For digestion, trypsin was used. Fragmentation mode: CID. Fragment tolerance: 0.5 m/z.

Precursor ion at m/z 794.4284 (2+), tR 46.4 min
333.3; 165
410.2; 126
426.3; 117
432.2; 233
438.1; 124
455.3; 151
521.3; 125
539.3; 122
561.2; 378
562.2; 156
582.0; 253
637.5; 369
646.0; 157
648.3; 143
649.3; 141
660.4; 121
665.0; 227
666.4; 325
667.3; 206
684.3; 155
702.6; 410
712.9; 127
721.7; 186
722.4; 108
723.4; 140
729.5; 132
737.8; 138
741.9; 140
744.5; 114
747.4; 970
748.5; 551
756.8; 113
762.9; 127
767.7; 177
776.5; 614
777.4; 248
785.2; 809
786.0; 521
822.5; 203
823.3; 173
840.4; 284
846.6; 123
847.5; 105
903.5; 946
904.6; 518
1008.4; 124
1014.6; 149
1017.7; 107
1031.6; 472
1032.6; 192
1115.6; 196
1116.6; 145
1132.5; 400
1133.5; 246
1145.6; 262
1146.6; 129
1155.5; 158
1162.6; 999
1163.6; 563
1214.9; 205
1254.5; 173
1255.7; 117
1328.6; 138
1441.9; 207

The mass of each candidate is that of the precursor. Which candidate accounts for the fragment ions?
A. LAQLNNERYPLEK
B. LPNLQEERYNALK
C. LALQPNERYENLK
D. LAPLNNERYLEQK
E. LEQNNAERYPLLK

C fits best.

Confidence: 0.99
Fragment ions:
b4 426.3
y9 2+ 582.0
b6 637.5
y10 2+ 646.0
y5 666.4
y11 2+ 702.6
b12 2+ 721.7
parent-H2O 2+ 785.2
y6 822.5
y9 1162.6
y9 iso1 1163.6
b10 1214.9
b11 1328.6
b12 1441.9